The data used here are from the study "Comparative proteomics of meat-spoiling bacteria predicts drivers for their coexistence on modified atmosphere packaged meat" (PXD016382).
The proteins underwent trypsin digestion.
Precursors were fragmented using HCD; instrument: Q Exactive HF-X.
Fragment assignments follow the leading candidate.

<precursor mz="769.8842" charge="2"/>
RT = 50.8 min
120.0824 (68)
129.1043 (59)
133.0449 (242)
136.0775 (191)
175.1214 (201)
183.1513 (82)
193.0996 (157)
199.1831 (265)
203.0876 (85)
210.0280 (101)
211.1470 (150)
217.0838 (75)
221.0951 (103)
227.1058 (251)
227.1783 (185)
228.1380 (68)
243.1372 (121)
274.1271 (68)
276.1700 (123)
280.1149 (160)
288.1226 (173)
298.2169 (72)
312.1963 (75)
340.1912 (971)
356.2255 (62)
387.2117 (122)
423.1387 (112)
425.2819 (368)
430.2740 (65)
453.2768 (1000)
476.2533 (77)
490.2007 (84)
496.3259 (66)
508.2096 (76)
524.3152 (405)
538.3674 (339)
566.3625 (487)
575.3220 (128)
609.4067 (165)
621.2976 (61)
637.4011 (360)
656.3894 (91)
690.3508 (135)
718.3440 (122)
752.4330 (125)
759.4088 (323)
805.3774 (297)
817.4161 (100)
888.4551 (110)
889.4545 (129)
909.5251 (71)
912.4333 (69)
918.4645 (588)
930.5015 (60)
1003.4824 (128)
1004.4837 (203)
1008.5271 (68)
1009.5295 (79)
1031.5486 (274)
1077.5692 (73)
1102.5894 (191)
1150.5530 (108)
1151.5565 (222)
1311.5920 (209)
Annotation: 175.12 y1; 276.17 y2; 476.25 y4; 575.32 y5; 690.35 y6; 805.38 y7; 918.46 y8; 1031.55 y9; 1102.59 y10; 221.10 b2; 508.21 b5; 621.30 b6; 490.20 b5-H2O; 193.10 a2; 288.12 internal SEA; 298.22 internal AIL; 136.08 Imm-Y
Candidates, best first: {"GYSEAILDDVAETR": "secure"}
Modifications: none; Monoisotopic mass: 1537.7260 Da; Bond coverage: 10 of 13; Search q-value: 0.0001; Organism: Carnobacterium maltaromaticum